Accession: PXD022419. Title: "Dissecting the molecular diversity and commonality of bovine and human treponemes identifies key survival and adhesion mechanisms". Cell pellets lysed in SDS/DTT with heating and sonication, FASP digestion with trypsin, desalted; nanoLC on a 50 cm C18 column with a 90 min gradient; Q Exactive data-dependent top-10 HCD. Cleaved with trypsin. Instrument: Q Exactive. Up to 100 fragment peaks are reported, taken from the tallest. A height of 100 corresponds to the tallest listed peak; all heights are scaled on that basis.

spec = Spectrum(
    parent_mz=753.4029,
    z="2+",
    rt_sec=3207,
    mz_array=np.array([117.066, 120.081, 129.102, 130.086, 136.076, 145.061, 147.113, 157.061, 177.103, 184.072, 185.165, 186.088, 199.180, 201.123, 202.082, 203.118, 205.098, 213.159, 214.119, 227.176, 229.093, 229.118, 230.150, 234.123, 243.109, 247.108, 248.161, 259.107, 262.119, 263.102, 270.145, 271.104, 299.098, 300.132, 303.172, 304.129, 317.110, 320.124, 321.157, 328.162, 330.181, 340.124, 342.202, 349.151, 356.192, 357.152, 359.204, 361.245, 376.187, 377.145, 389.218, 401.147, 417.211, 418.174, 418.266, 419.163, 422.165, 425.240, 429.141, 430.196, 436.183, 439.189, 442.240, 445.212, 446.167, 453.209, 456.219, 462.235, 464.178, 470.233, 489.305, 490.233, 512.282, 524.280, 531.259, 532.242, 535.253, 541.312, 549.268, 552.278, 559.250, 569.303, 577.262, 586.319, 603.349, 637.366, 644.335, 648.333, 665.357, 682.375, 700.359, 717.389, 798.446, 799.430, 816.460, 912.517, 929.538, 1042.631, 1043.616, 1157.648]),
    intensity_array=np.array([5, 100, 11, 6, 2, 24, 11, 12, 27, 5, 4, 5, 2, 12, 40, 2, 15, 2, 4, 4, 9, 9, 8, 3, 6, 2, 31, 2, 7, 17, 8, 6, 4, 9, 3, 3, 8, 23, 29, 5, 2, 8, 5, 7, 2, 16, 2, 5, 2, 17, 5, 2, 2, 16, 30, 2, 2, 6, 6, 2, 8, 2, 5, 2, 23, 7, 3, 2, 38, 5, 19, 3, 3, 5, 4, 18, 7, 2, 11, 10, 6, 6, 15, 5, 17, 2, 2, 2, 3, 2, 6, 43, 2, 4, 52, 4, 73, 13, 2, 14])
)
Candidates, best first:
* SGGFDILVNNAGITK	99%
Modified residues: none | Chemical formula: C66H108N18O22 | Bonds covered: 13 of 14 | Protein match: 3-oxoacyl-[acyl-carrier-protein] reductase (TPE_2030, S6A8V8) | Residues: 81-95 | Precursor neutral mass: 1504.791 Da | Stretches of unproven order: S1-G2
Peaks accounted for: y1 147.11 | y2 248.16 | y3 361.25 | y4 418.27 | y5 489.31 | y6 603.35 | y7 717.39 | y8 816.46 | y9 929.54 | y10 1042.63 | y11 1157.65 | b2 145.06 | b3 202.08 | b4 349.15 | b5 464.18 | b6 577.26 | y1-H2O 129.10 | y1-NH3 130.09 | y2-H2O 230.15 | y6-NH3 586.32 | y7-NH3 700.36 | y8-H2O 798.45 | y8-NH3 799.43 | y9-NH3 912.52 | b3-H2O 184.07 | b5-H2O 446.17 | b6-H2O 559.25 | a2 117.07 | a4 321.16 | a5 436.18 | a6 549.27 | int(GF-CO) 177.10 | int(LV-CO) 185.17 | int(NA) 186.09 | int(IL-CO) 199.18 | int(DI-CO) 201.12 | int(GF) 205.10 | int(LV) 213.16 | int(VN) 214.12 | int(IL) 227.18 | int(NN) 229.09 | int(DI) 229.12 | int(NAG) 243.11 | int(GGF) 262.12 | int(FD) 263.10 | int(NNA) 300.13 | int(GFD) 320.12 | int(VNN) 328.16 | int(DIL) 342.20 | int(NAGI) 356.19 | int(NNAG) 357.15 | int(FDI) 376.19 | int(GGFD) 377.15 | imm(F) 120.08